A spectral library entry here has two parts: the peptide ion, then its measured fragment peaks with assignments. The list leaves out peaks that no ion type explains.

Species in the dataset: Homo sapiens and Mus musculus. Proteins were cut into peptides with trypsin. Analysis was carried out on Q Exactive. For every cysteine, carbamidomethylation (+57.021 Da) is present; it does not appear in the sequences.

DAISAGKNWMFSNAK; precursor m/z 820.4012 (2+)
mass = 120.0809, relInt = 999, assignment = immonium F
mass = 129.1024, relInt = 996, assignment = y1-H2O
mass = 1340.6404, relInt = 589, assignment = y12
mass = 670.8242, relInt = 575, assignment = y12^2
mass = 147.1128, relInt = 552, assignment = y1
mass = 1182.5710, relInt = 538, assignment = y10
mass = 187.0714, relInt = 525, assignment = b2
mass = 300.1558, relInt = 439, assignment = b3
mass = 997.4573, relInt = 432, assignment = y8
mass = 218.1499, relInt = 431, assignment = y2
mass = 419.2245, relInt = 410, assignment = y4
mass = 566.2955, relInt = 341, assignment = y5
mass = 1253.6096, relInt = 318, assignment = y11
mass = 811.8864, relInt = 293, assignment = precursor-NH3^2
mass = 159.0762, relInt = 270, assignment = a2
mass = 727.3675, relInt = 269, assignment = y13^2
mass = 697.3383, relInt = 266, assignment = y6
mass = 159.0915, relInt = 256, assignment = immonium W
mass = 369.1768, relInt = 245, assignment = b4-H2O
mass = 130.0864, relInt = 240, assignment = y1-NH3
mass = 883.4180, relInt = 223, assignment = y7
mass = 811.3940, relInt = 206, assignment = precursor-H2O^2
mass = 186.1234, relInt = 202, assignment = GK internal
mass = 387.1867, relInt = 184, assignment = b4
mass = 332.1928, relInt = 180, assignment = y3
mass = 1125.5519, relInt = 171, assignment = y9
mass = 627.3101, relInt = 160, assignment = y11^2
mass = 440.2178, relInt = 147, assignment = b5-H2O
mass = 272.1623, relInt = 141, assignment = a3
mass = 202.0823, relInt = 135, assignment = SN internal
mass = 747.3409, relInt = 131, assignment = b14^2
mass = 200.1390, relInt = 124, assignment = y2-H2O
mass = 762.8846, relInt = 122, assignment = y14^2
mass = 201.1233, relInt = 122, assignment = y2-NH3
mass = 662.3159, relInt = 116, assignment = y12-NH3^2
Confidence: high, 99%

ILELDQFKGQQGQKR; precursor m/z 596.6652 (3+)
mass = 781.4059, relInt = 999, assignment = y13^2
mass = 199.1801, relInt = 716, assignment = a2
mass = 837.9475, relInt = 518, assignment = y14^2
mass = 716.8854, relInt = 454, assignment = y12^2
mass = 660.3433, relInt = 366, assignment = y11^2
mass = 227.1748, relInt = 358, assignment = b2
mass = 801.4312, relInt = 322, assignment = y7
mass = 772.4022, relInt = 241, assignment = y13-H2O^2
mass = 175.1185, relInt = 190, assignment = y1
mass = 594.3187, relInt = 181, assignment = y10-NH3^2
mass = 602.8298, relInt = 157, assignment = y10^2
mass = 929.5249, relInt = 147, assignment = y8
mass = 356.2190, relInt = 144, assignment = b3
mass = 538.7994, relInt = 111, assignment = y9^2
mass = 215.1387, relInt = 111, assignment = LE-CO internal
mass = 243.1328, relInt = 101, assignment = LE internal
mass = 1076.5956, relInt = 96, assignment = y9
mass = 488.2936, relInt = 72, assignment = y4
mass = 616.3524, relInt = 68, assignment = y5
mass = 244.0923, relInt = 67, assignment = DQ internal
mass = 357.1748, relInt = 62, assignment = LDQ internal
mass = 465.2674, relInt = 57, assignment = y8^2
mass = 708.3759, relInt = 49, assignment = y12-NH3^2
mass = 276.1691, relInt = 48, assignment = FK internal
mass = 829.4327, relInt = 42, assignment = y14-NH3^2
mass = 651.8281, relInt = 39, assignment = y11-NH3^2
mass = 558.9659, relInt = 35, assignment = y14^3
Confidence: high, 99%

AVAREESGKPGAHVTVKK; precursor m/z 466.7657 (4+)
mass = 129.1021, relInt = 999, assignment = y1-H2O
mass = 565.3156, relInt = 747, assignment = y16^3
mass = 143.1176, relInt = 652, assignment = a2
mass = 468.7841, relInt = 493, assignment = y9^2
mass = 645.8287, relInt = 253, assignment = b13^2
mass = 598.3379, relInt = 218, assignment = y17^3
mass = 147.1124, relInt = 207, assignment = y1
mass = 462.5128, relInt = 166, assignment = precursor-NH3^4
mass = 130.0859, relInt = 165, assignment = y1-NH3
mass = 475.3215, relInt = 165, assignment = y4
mass = 800.3820, relInt = 141, assignment = b8
mass = 171.1125, relInt = 140, assignment = b2
mass = 795.4271, relInt = 104, assignment = b16^2
mass = 275.2060, relInt = 90, assignment = y2
mass = 186.1228, relInt = 88, assignment = GK internal
mass = 656.3311, relInt = 86, assignment = b6
mass = 577.3010, relInt = 74, assignment = b12^2
mass = 574.3940, relInt = 69, assignment = y5
mass = 430.8893, relInt = 69, assignment = b13^3
mass = 459.7790, relInt = 65, assignment = y9-H2O^2
mass = 936.5601, relInt = 63, assignment = y9
mass = 743.3682, relInt = 61, assignment = b7
mass = 228.1696, relInt = 44, assignment = VK internal
mass = 257.1958, relInt = 44, assignment = y2-H2O
mass = 312.8589, relInt = 43, assignment = y9^3
mass = 928.4842, relInt = 41, assignment = b9
Confidence: high, 99%